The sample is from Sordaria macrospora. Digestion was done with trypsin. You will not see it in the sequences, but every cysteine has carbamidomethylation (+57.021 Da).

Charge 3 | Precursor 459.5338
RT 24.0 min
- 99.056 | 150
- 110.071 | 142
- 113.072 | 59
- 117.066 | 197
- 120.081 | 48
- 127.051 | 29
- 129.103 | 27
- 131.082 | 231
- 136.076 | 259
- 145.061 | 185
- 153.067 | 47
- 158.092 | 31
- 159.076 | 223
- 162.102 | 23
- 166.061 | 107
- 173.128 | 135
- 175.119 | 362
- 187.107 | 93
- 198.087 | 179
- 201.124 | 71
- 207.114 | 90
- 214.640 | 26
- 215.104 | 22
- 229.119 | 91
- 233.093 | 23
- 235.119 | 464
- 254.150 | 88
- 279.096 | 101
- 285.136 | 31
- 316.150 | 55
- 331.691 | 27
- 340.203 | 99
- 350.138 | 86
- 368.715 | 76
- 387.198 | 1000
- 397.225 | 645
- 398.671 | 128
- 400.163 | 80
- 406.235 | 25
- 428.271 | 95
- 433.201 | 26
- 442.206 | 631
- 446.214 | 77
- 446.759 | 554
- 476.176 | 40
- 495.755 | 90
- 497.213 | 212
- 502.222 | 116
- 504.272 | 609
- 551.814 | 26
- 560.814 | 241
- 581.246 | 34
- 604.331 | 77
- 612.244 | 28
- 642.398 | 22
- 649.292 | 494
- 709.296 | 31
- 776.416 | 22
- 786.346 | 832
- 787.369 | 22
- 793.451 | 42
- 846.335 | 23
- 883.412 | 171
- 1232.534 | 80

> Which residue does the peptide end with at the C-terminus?
R, that is, arginine.

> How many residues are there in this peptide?
A total of 12 residues.

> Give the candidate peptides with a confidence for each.
GSAYDPHFDPDR - 99%

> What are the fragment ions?
imm(H): 110.071
a2: 117.066
imm(F): 120.081
b2-H2O: 127.051
int. SA-CO: 131.082
imm(Y): 136.076
b2: 145.061
y1-NH3: 158.092
int. SA: 159.076
y1: 175.119
b3-H2O: 198.087
int. PH: 235.119
int. YD: 279.096
int. HF: 285.136
y3: 387.198
int. HFD: 400.163
y7-H2O++: 433.201
y7++: 442.206
b5-H2O: 476.176
int. DPHF: 497.213
y4: 502.222
y9++: 581.246
y5: 649.292
int. PHFDPD: 709.296
y6: 786.346
y7: 883.412
y10: 1232.534